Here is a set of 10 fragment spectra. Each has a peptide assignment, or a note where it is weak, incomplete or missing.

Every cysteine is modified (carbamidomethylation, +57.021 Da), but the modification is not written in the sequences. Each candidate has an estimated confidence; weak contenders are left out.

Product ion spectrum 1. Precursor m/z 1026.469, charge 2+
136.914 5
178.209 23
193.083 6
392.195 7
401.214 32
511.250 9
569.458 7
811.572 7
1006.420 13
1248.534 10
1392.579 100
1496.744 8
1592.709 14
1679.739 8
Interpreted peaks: 401.214 y3 | 1006.420 y10 | 1248.534 y12 | 1392.579 y14 | 1592.709 y16 | 1679.739 y17
Shortlist:
1. ISTASSIGSNQSDGGSMAPER - very likely
Formula: C80H134N26O35S | Calculated monoisotopic mass: 2050.9226 Da | Cleavages seen: 6 of 20 | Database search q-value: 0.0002 | Order not shown by the fragments: I1-A4, S6-I7, G8-S9, N10-Q11, S12-A18, P19-R21

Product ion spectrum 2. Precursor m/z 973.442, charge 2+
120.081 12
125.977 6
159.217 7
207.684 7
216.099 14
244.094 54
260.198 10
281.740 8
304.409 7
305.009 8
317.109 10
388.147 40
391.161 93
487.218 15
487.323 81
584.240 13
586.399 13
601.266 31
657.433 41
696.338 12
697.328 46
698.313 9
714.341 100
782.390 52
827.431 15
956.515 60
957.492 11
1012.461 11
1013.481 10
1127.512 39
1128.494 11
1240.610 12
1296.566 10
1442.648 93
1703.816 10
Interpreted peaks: 120.081 immonium F | 216.099 a2 | 244.094 b2 | 391.161 b3 | 487.218 b4-NH3 | 782.390 y7 | 1012.461 y9 | 1127.512 y10 | 1442.648 y13
Shortlist:
1. NEFLSDIDTEGPSHQEK - very likely
Formula: C82H124N22O33 | Calculated monoisotopic mass: 1944.8701 Da | Cleavages seen: 6 of 16 | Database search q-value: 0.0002 | Order not shown by the fragments: N1-E2, S5-I7, T9-E10, G11-K17

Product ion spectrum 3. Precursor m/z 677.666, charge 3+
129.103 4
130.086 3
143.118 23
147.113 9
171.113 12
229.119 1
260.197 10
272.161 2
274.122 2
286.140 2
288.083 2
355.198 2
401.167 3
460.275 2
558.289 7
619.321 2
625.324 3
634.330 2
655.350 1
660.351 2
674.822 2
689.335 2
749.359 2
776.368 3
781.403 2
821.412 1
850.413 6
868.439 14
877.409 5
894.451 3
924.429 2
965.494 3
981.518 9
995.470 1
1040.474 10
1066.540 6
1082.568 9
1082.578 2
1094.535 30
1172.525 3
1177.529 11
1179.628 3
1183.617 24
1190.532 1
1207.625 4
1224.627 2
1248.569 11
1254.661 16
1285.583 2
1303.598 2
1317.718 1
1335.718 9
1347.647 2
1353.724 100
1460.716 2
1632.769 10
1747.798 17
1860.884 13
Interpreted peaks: 129.103 y1-H2O | 130.086 y1-NH3 | 143.118 a2 | 147.113 y1 | 171.113 b2 | 286.140 internal-LDG | 288.083 internal-DGD | 401.167 internal-LDGD | 558.289 y5 | 619.321 b12-H2O 2+ | 689.335 y6 | 776.368 y7 | 877.409 y8 | 1040.474 y9 | 1177.529 y10 | 1248.569 y11 | 1347.647 y12 | 1460.716 y13 | 1632.769 y15 | 1747.798 y16 | 1860.884 y17
Shortlist:
1. GILDGDLVAHYTSMPNAEK - near certain
Formula: C88H139N23O30S | Calculated monoisotopic mass: 2029.9779 Da | Cleavages seen: 13 of 18 | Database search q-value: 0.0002 | Order not shown by the fragments: G1-I2, G5-D6, P15-E18

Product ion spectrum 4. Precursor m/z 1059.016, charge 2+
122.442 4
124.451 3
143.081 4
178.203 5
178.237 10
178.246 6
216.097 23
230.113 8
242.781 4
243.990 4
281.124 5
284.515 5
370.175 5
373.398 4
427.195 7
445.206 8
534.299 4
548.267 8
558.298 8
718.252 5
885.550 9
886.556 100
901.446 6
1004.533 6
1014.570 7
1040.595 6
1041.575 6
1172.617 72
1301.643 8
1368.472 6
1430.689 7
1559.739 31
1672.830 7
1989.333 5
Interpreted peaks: 216.097 b2 | 230.113 internal-TQ | 427.195 b4-H2O | 445.206 b4 | 548.267 y5 | 558.298 b5 | 1004.533 y9 | 1172.617 y11 | 1301.643 y12 | 1430.689 y13 | 1559.739 y14 | 1672.830 y15
Shortlist:
1. NTTQIEEEPATEILNESAK - very likely
Formula: C88H145N23O37 | Calculated monoisotopic mass: 2116.0172 Da | Cleavages seen: 8 of 18 | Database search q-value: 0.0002 | Order not shown by the fragments: N1-T2, T3-Q4, P9-A10, T11-L14, N15-K19

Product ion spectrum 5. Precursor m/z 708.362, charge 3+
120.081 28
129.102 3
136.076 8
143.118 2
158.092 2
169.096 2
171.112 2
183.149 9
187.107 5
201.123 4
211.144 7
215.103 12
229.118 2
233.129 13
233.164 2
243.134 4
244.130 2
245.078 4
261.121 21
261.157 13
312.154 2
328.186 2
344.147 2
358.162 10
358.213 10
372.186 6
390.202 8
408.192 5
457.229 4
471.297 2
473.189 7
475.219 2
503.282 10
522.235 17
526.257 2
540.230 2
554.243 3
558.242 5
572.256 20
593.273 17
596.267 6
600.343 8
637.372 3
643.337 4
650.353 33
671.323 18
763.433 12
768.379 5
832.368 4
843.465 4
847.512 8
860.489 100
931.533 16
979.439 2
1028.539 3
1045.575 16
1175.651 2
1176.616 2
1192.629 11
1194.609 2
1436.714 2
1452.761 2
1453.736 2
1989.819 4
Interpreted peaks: 120.081 immonium F | 129.102 y1-H2O | 136.076 immonium Y | 169.096 internal-AP | 183.149 internal-PI-CO | 187.107 a2 | 201.123 internal-DI-CO | 211.144 internal-PI | 215.103 b2 | 229.118 internal-DI | 233.129 internal-PY-CO | 243.134 internal-IE | 244.130 y2-NH3 | 245.078 internal-ED | 261.121 internal-PY | 261.157 y2 | 312.154 internal-DVP | 328.186 b3 | 344.147 internal-EDV | 358.162 internal-DIE | 358.213 internal-PIF | 372.186 y3-H2O | 390.202 y3 | 408.192 internal-PYF | 457.229 b4 | 471.297 internal-PIFL | 473.189 internal-DIED | 475.219 internal-DVPY | 503.282 y4 | 522.235 internal-PYFN | 554.243 b5-H2O | 572.256 b5 | 593.273 internal-PYFNA | 600.343 internal-PIFLE | 650.353 y5 | 671.323 b6 | 763.433 y6 | 768.379 b7 | 843.465 y7-NH3 | 860.489 y7 | 931.533 y8 | 1028.539 y9-NH3 | 1045.575 y9 | 1192.629 y10 | 1452.761 y12
Shortlist:
1. VDIEDVPYFNAPIFLENK - near certain
Formula: C100H147N21O30 | Calculated monoisotopic mass: 2122.0623 Da | Cleavages seen: 15 of 17 | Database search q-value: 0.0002 | Order not shown by the fragments: V1-D2, N17-K18

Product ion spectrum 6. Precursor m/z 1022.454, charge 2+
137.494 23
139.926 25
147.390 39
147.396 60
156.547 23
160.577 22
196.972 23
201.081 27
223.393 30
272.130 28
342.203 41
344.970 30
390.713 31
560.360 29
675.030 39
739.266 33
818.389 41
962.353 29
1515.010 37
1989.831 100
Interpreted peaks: 342.203 b3 | 818.389 y7
Shortlist:
1. LLDAM(ox)CNTYQGQDEEIK - toss-up

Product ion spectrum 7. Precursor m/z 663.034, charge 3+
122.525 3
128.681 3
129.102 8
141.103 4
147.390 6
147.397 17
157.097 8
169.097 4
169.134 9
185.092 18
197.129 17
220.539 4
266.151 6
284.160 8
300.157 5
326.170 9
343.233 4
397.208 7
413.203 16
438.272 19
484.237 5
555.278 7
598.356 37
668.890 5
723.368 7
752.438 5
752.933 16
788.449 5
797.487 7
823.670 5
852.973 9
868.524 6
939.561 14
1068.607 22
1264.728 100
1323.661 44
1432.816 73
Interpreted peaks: 129.102 y1-H2O | 141.103 internal-AP-CO | 157.097 a2 | 169.097 internal-AP | 169.134 internal-PV-CO | 185.092 b2 | 197.129 internal-PV | 266.151 b3-H2O | 284.160 b3 | 300.157 internal-VEA | 326.170 internal-PVE | 343.233 y3 | 397.208 internal-PVEA | 413.203 b4 | 484.237 b5 | 555.278 b6 | 598.356 y6 | 723.368 b8 | 797.487 y8 | 868.524 y9 | 939.561 y10 | 1068.607 y11 | 1264.728 y13 | 1432.816 y15
Shortlist:
1. SPVEAAPAPVEAAAKPASPVK - near certain
Formula: C89H147N23O28 | Calculated monoisotopic mass: 1986.0786 Da | Cleavages seen: 12 of 20 | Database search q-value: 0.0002 | Order not shown by the fragments: S1-P2, P7-A8, P9-V10, A14-K15, P16-S18, P19-K21

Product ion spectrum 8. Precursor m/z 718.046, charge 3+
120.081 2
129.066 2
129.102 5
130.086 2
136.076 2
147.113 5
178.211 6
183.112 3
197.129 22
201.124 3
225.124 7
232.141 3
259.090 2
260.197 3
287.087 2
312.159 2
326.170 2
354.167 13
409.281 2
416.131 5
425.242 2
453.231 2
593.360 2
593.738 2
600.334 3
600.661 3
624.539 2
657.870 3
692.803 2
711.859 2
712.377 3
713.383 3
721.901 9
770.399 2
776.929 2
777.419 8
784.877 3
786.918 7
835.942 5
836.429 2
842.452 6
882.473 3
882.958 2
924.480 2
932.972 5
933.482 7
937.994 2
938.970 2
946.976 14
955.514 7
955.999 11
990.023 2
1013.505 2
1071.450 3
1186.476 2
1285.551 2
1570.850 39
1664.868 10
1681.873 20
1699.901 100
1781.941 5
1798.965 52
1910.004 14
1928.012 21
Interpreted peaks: 129.102 y1-H2O | 130.086 y1-NH3 | 147.113 y1 | 197.129 a2 | 225.124 b2 | 259.090 internal-EE | 260.197 y2 | 326.170 a3 | 354.167 b3 | 425.242 a4 | 453.231 b4 | 657.870 y10 2+ | 712.377 precursor-NH3 3+ | 713.383 y11-NH3 2+ | 721.901 y11 2+ | 776.929 y12-H2O 2+ | 777.419 y12-NH3 2+ | 946.976 b15 2+ | 955.514 y15-H2O 2+ | 955.999 y15-NH3 2+ | 1570.850 y12 | 1681.873 y13-H2O | 1699.901 y13 | 1781.941 y14-NH3 | 1798.965 y14 | 1910.004 y15-H2O | 1928.012 y15
Shortlist:
1. (pyro)-QIEVEQQEILRREEELK - near certain
Formula: C92H154N26O33 | Calculated monoisotopic mass: 2151.1172 Da | Cleavages seen: 8 of 16 | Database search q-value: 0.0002 | Order not shown by the fragments: Q1-I2, E8-E15

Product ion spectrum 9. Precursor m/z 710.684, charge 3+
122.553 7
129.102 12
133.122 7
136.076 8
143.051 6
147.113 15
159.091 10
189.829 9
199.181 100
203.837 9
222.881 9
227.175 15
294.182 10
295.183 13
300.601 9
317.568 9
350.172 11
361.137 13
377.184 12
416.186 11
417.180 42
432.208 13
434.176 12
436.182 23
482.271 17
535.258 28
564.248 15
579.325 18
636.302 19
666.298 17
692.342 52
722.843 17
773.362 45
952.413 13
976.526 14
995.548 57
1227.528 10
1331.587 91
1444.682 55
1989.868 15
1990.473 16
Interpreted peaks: 129.102 y1-H2O | 147.113 y1 | 199.181 a2 | 227.175 b2 | 361.137 internal-GSTD | 436.182 y3 | 535.258 y4 | 636.302 y5 | 666.298 y11 2+ | 722.843 y12 2+ | 773.362 y6 | 1227.528 y10-NH3 | 1331.587 y11 | 1444.682 y12
Shortlist:
1. LIGSTDVLSEDNIHTVCEK - very likely
Formula: C89H148N24O34S | Calculated monoisotopic mass: 2129.0310 Da | Cleavages seen: 8 of 18 | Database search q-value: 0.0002 | Order not shown by the fragments: G3-V7, S9-I13, C17-E18

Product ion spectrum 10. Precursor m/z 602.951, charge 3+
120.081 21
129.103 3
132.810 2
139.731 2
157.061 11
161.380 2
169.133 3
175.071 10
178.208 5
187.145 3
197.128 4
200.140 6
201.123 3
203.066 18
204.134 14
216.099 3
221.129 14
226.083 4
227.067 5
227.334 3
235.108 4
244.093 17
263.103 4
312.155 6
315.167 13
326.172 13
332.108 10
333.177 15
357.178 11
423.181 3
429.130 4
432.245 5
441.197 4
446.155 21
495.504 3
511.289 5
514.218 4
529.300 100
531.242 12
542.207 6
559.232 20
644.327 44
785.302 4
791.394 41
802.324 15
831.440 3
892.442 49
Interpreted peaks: 120.081 immonium F | 129.103 y1-H2O | 169.133 internal-PV-CO | 175.071 a2 | 197.128 internal-PV | 203.066 b2 | 204.134 y2 | 216.099 internal-EN-CO | 226.083 internal-EN-H2O | 235.108 internal-FD-CO | 244.093 internal-EN | 263.103 internal-FD | 312.155 internal-DPV | 315.167 y3-H2O | 326.172 internal-PVE | 332.108 b3 | 333.177 y3 | 357.178 internal-ENI | 429.130 b4-NH3 | 432.245 y4 | 441.197 internal-DPVE | 446.155 b4 | 511.289 y5-H2O | 529.300 y5 | 531.242 a5 | 542.207 b5-NH3 | 559.232 b5 | 644.327 y6 | 785.302 b7-NH3 | 791.394 y7 | 802.324 b7 | 892.442 y8
Shortlist:
1. SDENIQDLTFDPVEGK - near certain
Formula: C77H119N19O31 | Calculated monoisotopic mass: 1805.8319 Da | Cleavages seen: 12 of 15 | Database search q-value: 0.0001 | Order not shown by the fragments: S1-D2, Q6-D7, G15-K16

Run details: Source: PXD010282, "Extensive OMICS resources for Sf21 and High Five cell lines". Species in the dataset: Spodoptera frugiperda and Trichoplusia ni. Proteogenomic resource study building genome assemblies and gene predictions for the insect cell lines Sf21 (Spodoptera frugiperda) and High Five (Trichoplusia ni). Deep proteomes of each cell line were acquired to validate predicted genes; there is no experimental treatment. Enzyme used for proteolysis: trypsin. Charge deconvolution was applied to those fragments whose charge was readable.